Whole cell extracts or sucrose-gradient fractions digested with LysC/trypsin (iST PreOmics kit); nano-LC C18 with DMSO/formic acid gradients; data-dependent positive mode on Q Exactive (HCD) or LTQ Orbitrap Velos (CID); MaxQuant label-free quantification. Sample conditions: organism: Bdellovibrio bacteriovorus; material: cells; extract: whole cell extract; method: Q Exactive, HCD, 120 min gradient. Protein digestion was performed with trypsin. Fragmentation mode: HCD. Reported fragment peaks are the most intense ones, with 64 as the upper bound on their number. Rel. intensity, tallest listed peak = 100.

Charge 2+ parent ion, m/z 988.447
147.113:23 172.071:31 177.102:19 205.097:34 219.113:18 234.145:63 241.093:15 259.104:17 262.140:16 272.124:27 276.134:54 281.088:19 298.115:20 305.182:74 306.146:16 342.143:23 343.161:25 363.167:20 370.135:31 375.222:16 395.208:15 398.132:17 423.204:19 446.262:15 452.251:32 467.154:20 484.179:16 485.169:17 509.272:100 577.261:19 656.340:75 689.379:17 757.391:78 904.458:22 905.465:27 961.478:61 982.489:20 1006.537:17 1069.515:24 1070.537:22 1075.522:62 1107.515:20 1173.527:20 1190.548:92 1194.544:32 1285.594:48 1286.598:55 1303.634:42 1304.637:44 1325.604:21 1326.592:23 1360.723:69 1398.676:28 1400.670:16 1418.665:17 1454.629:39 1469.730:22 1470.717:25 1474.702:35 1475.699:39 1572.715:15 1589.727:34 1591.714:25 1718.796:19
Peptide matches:
1. NGSGADGNLDNGFTFGFASK (confident, 99%)
Calculated mass: 1974.8708 Da | Backbone bonds with an ion: 16 of 19 | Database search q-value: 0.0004 | Organism: Bdellovibrio bacteriovorus
Marked peaks:
147.11	y1
172.07	b2
177.10	internal GF-28
205.10	internal GF
219.11	internal FA
234.15	y2
241.09	b3-18
259.10	b3
276.13	internal GFA
298.12	b4-18
305.18	y3
306.15	internal GFT
363.17	internal GFAS
370.14	b5-17
423.20	internal FGFA
452.25	y4
484.18	b6-18
509.27	y5
656.34	y6
757.39	y7
904.46	y8
961.48	y9
1075.52	y10
1173.53	y11-17
1190.55	y11
1286.60	y12-17
1303.63	y12
1304.64	y12 13C
1474.70	y14
1475.70	y14 13C
1589.73	y15
Probably mixed in: DVGAYALSESSSGSDAFALK, charge 2, m/z 987.97; its peaks: b3 272.12, b4 343.16, b6 577.26, y10 982.49, y11 1069.52, y13 1285.59, y14 1398.68